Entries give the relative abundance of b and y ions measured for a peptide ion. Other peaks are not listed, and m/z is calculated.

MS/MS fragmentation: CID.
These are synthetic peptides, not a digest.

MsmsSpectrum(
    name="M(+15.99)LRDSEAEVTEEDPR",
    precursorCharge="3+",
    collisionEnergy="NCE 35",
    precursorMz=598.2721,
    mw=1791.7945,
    mz_array=np.array([175.119,194.103,209.118,261.127,272.172,310.147,323.146,373.669,387.199,410.187,417.228,423.204,487.725,516.241,523.243,524.242,532.255,574.766,587.765,619.287,631.281,639.288,645.284,688.794,703.809,746.332,748.329,761.322,766.845,809.849,819.367,823.387,845.400,948.409,974.443,1045.480,1047.478,1148.525,1261.554,1277.568]),
    intensity_array=np.array([20,2,7,10,637,5,13,108,146,42,28,102,36,458,78,1000,36,531,35,26,68,327,410,35,392,709,78,679,50,37,65,37,112,274,21,4,135,18,1,1]),
    ann=["y1+","y3++","b3++","b2+","y2+","b5++","y5++","y6++","y3+","b7++","b3+","y7++","y8++","y4+","y9++","b9++","b4+","b10++","y10++","b5+","y11++","b11++","y5+","y12++","b12++","y6+","b6+","b13++","y13++","b14++","b7+","y14++","y7+","b8+","y8+","y9+","b9+","b10+","y11+","b11+"]
)

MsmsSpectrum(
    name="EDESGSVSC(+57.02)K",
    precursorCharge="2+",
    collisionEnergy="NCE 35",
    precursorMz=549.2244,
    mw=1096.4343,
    mz_array=np.array([245.077,307.143,319.152,374.119,394.175,427.190,461.151,484.703,493.244,518.173,580.276,605.205,637.297,704.273,724.329,791.305,853.372,951.336,968.399]),
    intensity_array=np.array([51,164,9,41,1000,140,62,38,366,242,222,32,448,64,329,14,120,34,77]),
    ann=["b2+","y2+","y6++","b3+","y3+","y8++","b4+","y9++","y4+","b5+","y5+","b6+","y6+","b7+","y7+","b8+","y8+","b9+","y9+"]
)

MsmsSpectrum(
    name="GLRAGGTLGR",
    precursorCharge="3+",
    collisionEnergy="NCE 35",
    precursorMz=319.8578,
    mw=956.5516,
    mz_array=np.array([164.111,171.113,173.116,175.119,199.629,223.640,228.140,232.140,252.150,256.651,307.174,316.180,327.214,345.224,363.716,392.227,394.230,398.251,446.272,450.772,455.272,503.294,512.294,560.315,613.342,631.352]),
    intensity_array=np.array([16,122,197,31,15,104,60,1000,29,39,199,1,73,588,442,18,591,40,40,8,88,27,112,7,152,1]),
    ann=["b3++","b2+","y3++","y1+","b4++","y4++","b5++","y2+","y5++","b6++","b7++","y7++","b3+","y3+","b8++","b9++","y8++","b4+","y4+","y9++","b5+","y5+","b6+","y6+","b7+","y7+"]
)

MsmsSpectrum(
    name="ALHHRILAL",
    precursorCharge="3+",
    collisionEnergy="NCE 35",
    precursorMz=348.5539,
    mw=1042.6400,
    mz_array=np.array([132.102,185.128,203.139,230.127,308.177,316.223,322.187,361.737,364.719,421.261,429.307,430.267,456.780,459.246,486.809,585.408,615.347,728.431,841.516]),
    intensity_array=np.array([80,8,28,1,5,2,4,3,31,143,1,82,1000,1,15,1,1,1,1]),
    ann=["y1+","b2+","y2+","b4++","b5++","y3+","b3+","y6++","b6++","b7++","y4+","y7++","b8++","b4+","y8++","y5+","b5+","b6+","b7+"]
)

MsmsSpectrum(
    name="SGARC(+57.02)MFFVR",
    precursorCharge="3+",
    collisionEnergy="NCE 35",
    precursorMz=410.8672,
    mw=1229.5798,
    mz_array=np.array([145.061,175.119,186.603,211.132,216.098,266.618,274.187,284.666,332.139,350.186,372.199,405.673,421.256,430.201,479.207,508.252,528.741,532.230,543.770,568.324,572.281,663.270,699.365,810.339,859.395,957.407]),
    intensity_array=np.array([38,53,4,503,18,13,184,198,244,32,65,48,1000,12,124,104,8,41,308,499,238,139,25,49,3,5]),
    ann=["b2+","y1+","b4++","y3++","b3+","b5++","y2+","y4++","b6++","y5++","b4+","b7++","y3+","y6++","b8++","y7++","b9++","b5+","y8++","y4+","y9++","b6+","y5+","b7+","y6+","b8+"]
)

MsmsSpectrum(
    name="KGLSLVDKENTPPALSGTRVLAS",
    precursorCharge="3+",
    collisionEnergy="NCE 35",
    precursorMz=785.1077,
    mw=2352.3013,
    mz_array=np.array([273.174,290.171,299.208,352.208,357.213,386.240,389.239,421.261,452.267,485.782,499.324,536.311,542.803,545.341,584.838,593.327,598.392,635.362,641.854,646.388,690.380,692.383,703.410,713.419,725.899,756.904,782.441,790.442,820.952,825.957,841.514,854.467,878.465,903.526,928.000,970.557,974.563,983.042,984.542,1028.058,1032.576,1071.616,1084.600,1089.118,1113.110,1124.637,1168.668,1185.647,1269.716,1282.700,1379.753,1383.759,1450.790,1512.802,1563.874,1755.924]),
    intensity_array=np.array([3,5,12,1,2,10,3,1,13,11,40,44,27,19,1000,66,96,22,115,31,32,7,160,98,187,53,1,159,80,44,41,19,54,146,65,22,62,14,54,75,29,339,78,64,273,31,322,351,16,2,2,8,1,3,1,1]),
    ann=["y5++","y3+","b3+","y7++","b7++","b4+","y4+","b8++","y9++","b9++","b5+","y11++","b10++","y5+","y12++","b11++","b6+","y13++","b12++","y6+","b13++","y14++","y7+","b7+","b14++","y15++","b15++","y8+","y16++","b16++","b8+","b17++","y17++","y9+","y18++","b9+","y10+","b19++","y19++","y20++","b20++","y11+","b10+","b21++","y22++","b22++","y12+","b11+","y13+","b12+","b13+","y14+","b14+","y15+","b15+","y17+"]
)

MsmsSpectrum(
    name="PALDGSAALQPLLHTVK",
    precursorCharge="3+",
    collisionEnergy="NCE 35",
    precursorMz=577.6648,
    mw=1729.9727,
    mz_array=np.array([169.097,174.118,246.181,282.181,299.190,347.229,355.732,397.208,404.258,454.230,468.287,484.288,524.829,541.262,560.348,597.372,612.299,639.382,667.893,683.336,692.883,710.456,725.407,781.949,792.941,796.420,807.509,817.467,924.479,935.567,1021.531,1048.651,1119.688,1247.699,1277.758]),
    intensity_array=np.array([40,1,20,32,10,41,17,132,305,10,18,57,44,42,243,77,79,24,251,477,38,44,373,716,35,116,1000,205,123,78,7,17,6,10,1]),
    ann=["b2+","y3++","y2+","b3+","y5++","y3+","y6++","b4+","y7++","b5+","y8++","y4+","y9++","b6+","y10++","y5+","b7+","y12++","y13++","b8+","b14++","y6+","y14++","y15++","b16++","b9+","y7+","y16++","b10+","y8+","b11+","y9+","y10+","b13+","y12+"]
)

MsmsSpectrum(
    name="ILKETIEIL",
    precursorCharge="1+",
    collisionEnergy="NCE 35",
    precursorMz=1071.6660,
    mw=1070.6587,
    mz_array=np.array([355.270,374.229,484.313,487.313,585.361,588.360,698.445,717.403,827.487,845.498,940.571,958.582]),
    intensity_array=np.array([5,1,51,1,52,1,210,5,302,66,1000,17]),
    ann=["b3+","y3+","b4+","y4+","b5+","y5+","b6+","y6+","b7+","y7+","b8+","y8+"]
)

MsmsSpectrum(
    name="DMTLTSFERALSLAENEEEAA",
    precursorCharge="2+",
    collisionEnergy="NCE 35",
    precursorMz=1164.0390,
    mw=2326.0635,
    mz_array=np.array([348.122,419.177,461.206,548.220,562.254,633.313,649.286,662.263,676.829,733.371,766.365,768.890,791.305,796.355,833.411,862.342,883.416,890.433,925.397,933.939,975.427,990.481,1019.475,1062.459,1081.498,1083.997,1106.526,1119.515,1152.535,1175.543,1246.580,1265.620,1352.651,1402.681,1465.736,1531.724,1536.773,1665.815,1678.792,1765.824,1779.858,1866.872,1908.901,1979.956]),
    intensity_array=np.array([1,7,2,15,5,1,10,42,3,2,2,3,116,5,4,315,2,7,9,6,139,13,48,348,84,44,8,65,26,21,27,800,253,39,1000,25,413,163,14,21,47,11,42,1]),
    ann=["b3+","y4+","b4+","y5+","b5+","b11++","b6+","y6+","b12++","b13++","y14++","b14++","y7+","b7+","b15++","y8+","y16++","b16++","b8+","y17++","y9+","y18++","b18++","y10+","b9+","b19++","y20++","b20++","b10+","y11+","y12+","b11+","b12+","y13+","b13+","y14+","b14+","b15+","y15+","y16+","b16+","y17+","b17+","y18+"]
)

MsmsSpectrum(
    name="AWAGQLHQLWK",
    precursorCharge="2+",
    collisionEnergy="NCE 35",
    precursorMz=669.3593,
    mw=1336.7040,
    mz_array=np.array([258.124,329.161,333.192,356.200,382.696,386.182,446.276,446.725,476.772,503.267,505.283,514.241,540.801,574.335,596.307,627.325,633.841,711.394,764.384,824.478,892.442,952.536,1005.526,1009.558,1080.595,1191.606,1266.674]),
    intensity_array=np.array([175,52,167,7,1,38,144,144,11,16,227,48,1000,274,57,108,220,485,265,340,203,106,401,477,560,349,2]),
    ann=["b2+","b3+","y2+","y5++","b7++","b4+","y3+","b8++","y7++","b9++","y8++","b5+","y9++","y4+","b10++","b6+","y10++","y5+","b7+","y6+","b8+","y7+","b9+","y8+","y9+","b10+","y10+"]
)

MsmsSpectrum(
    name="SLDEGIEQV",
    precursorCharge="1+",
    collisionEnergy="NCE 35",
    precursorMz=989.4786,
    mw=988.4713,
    mz_array=np.array([316.150,375.187,445.193,488.271,502.214,545.293,615.298,674.336,744.341,789.362,872.400,902.447]),
    intensity_array=np.array([20,65,38,25,50,91,388,163,585,273,1000,7]),
    ann=["b3+","y3+","b4+","y4+","b5+","y5+","b6+","y6+","b7+","y7+","b8+","y8+"]
)